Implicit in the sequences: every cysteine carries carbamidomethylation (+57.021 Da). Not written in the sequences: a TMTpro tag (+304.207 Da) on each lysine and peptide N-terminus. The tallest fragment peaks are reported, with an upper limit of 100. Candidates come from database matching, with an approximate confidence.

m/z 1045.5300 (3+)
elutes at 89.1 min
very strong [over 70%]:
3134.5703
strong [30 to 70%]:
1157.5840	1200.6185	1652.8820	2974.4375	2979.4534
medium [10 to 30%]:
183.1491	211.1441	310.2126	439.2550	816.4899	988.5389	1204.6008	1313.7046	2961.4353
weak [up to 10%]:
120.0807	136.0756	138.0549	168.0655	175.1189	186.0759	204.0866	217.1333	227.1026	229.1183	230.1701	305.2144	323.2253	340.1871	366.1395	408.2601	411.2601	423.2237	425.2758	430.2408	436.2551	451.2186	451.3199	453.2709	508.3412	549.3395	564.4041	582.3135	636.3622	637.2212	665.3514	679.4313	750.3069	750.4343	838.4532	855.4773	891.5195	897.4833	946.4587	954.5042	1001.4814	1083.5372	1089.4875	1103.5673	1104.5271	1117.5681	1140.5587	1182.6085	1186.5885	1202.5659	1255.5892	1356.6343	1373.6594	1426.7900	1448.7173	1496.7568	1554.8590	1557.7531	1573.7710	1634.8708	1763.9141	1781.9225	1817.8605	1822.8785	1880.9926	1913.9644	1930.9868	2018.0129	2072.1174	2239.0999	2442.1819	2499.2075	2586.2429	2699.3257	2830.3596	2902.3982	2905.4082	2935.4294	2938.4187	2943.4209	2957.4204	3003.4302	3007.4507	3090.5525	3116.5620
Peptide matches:
* MLSGGFGYSPFLSITDGNMPATRPASR | near certain
Calculated mass: 3133.5650 Da; Precursor mass error: +1.0 ppm; Bonds covered: 15 of 26; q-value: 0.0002; From protein: Myeloid leukemia factor 2 (Mlf2, A0ABK0LWT5); Position in protein: 95-121; Protein's organism: Rattus norvegicus; Observed mass: 3133.568 Da
Fragment annotation:
| m/z | ion |
|---|---|
| 3134.5703 | parent |
| 1157.5840 | y11 |
| 1204.6008 | b9 |
| 2699.3257 | y26 |
| 2586.2429 | y25 |
| 1930.9868 | y18 |
| 954.5042 | b7 |
| 1117.5681 | b8 |
| 436.2551 | b1 |
| 838.4532 | y8-NH3 |
| 2499.2075 | y24 |
| 430.2408 | y4 |
| 1140.5587 | y11-NH3 |
| 136.0756 | imm Y |
| 120.0807 | imm F |
| 1356.6343 | y13-NH3 |
| 855.4773 | y8 |
| 175.1189 | y1 |
| 897.4833 | b6 |
| 305.2144 | intact tag |
| 549.3395 | b2 |
| 2018.0129 | y19 |
| 2943.4209 | b26-NH3 |
| 1913.9644 | y18-NH3 |
| 1255.5892 | y12-NH3 |
| 1186.5885 | b9-H2O |
| 2442.1819 | y23 |
| 1083.5372 | y10-NH3 |
| 1373.6594 | y13 |
| 1448.7173 | b11 |
| 408.2601 | a1 |
| 1573.7710 | y15 |

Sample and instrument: The analysed material came from Rattus norvegicus. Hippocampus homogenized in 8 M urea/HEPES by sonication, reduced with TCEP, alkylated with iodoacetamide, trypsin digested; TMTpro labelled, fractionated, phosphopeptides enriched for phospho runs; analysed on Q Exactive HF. Sample details: material: hippocampus; time: young adult (8 weeks old at start); tmt mix: ethanol gavage and water gavage rats; fraction: 21. Protein digestion was performed with trypsin. The spectra were recorded on Q Exactive HF.